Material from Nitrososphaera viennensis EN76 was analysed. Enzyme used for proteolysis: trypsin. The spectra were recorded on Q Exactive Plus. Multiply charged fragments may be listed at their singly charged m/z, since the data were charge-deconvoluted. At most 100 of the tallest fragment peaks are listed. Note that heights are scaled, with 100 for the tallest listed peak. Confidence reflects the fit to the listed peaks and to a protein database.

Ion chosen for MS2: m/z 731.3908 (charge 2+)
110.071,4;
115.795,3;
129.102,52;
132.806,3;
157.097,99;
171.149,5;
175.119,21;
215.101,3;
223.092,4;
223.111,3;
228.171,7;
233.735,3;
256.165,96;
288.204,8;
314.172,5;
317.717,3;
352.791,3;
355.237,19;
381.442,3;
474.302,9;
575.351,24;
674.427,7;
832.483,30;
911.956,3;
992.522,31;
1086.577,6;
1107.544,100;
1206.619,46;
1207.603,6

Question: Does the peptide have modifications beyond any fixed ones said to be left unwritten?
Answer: Yes, the following: carbamylation on the N-terminus and carbamidomethylation on C5.

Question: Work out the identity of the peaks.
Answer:
y1 +R: 175.119
y2 +L: 288.204
y4 +SV: 474.302
y5 +T: 575.351
y6 +V: 674.427
y8 +TG: 832.483
y9 +C[+57.0215]: 992.522
y10 +D: 1107.544
y11 +V: 1206.619
b1 +[+43.0058]-L: 157.097
b2 +V: 256.165
b3 +V: 355.237
a1: 129.102
a2: 228.171
int. VD: 215.101
int. VVD: 314.172

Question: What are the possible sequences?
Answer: [+43.0058]-LVVDC[+57.0215]TGVTSVLR (prob. 85%)